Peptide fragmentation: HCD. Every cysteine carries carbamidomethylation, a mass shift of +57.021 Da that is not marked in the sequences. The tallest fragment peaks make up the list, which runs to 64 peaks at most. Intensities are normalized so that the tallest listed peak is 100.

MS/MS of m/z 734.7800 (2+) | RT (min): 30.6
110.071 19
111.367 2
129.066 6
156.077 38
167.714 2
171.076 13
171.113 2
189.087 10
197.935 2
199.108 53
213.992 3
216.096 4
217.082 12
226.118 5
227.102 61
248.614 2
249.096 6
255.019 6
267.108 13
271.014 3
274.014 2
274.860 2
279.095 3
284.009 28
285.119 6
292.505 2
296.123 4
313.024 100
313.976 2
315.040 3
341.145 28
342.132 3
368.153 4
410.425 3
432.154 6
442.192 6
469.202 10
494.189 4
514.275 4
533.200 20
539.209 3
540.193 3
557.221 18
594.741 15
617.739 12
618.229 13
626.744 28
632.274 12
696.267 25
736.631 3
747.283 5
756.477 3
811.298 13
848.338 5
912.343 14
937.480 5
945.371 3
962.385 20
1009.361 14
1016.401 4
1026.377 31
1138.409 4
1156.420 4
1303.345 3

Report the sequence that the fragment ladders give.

The precursor is at m/z 734.7800, its charge is 2+, and its neutral mass is 1467.545 Da.

y series, C-terminal residue first, counted from water plus a proton (19.018):
y1 156.077: +137.059 = H
y2 285.119: +129.042 = E
y3 432.154: +147.035 = M(+15.99)
y4 533.200: +101.046 = T
y5 696.267: +163.067 = Y
y6 811.298: +115.031 = D
y7 912.343: +101.045 = T
y8 1026.377: +114.034 = N
Taking the last y ion from MH+ leaves 442.18 = a gap, left open

From a start of one proton (1.007), the b ions read from the N-terminal end:
b2 217.082: +216.075 = a gap that fits D + T, or E + S (order open)
b ion 557.221: +340.139 = a gap, left open

Between the cleavages of b 217.082 and y 1026.377, by the precursor mass: 226.10 = a gap that fits E + P (order open)

Reading, N- to C-terminus: [216.075][226.10]NTDYTM(+15.99)EH (unresolved stretches are given as masses).

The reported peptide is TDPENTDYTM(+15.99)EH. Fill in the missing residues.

216.075: TD, 216.075 by calculation
226.10: PE, 226.095 by calculation
The peptide's calculated mass is 1467.546 Da.

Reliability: 0.99
Fragment ions: 156.077 [y1+]; 1026.377 [y8+]; 341.145 [int PEN]; 626.744 [y10++]; 696.267 [y5+]; 962.385 [y8-CH4SO+]; 533.200 [y4+]; 110.071 [immonium H]; 557.221 [b5+]; 594.741 [y10-CH4SO++]; 1009.361 [y8-NH3+]; 912.343 [y7+]; 618.229 [y10-NH3++]; 811.298 [y6+]; 267.108 [y2-H2O+]; 217.082 [b2+]; 617.739 [y10-H2O++]; 469.202 [y4-CH4SO+]; 189.087 [a2+]; 442.192 [int PENT]; 432.154 [y3+]; 285.119 [y2+]; 848.338 [y7-CH4SO+]; 296.123 [b3-H2O+]; 1138.409 [y9-NH3+]; 494.189 [int NTDY]; 342.132 [int DPE]; 539.209 [b5-H2O+]; 540.193 [b5-NH3+]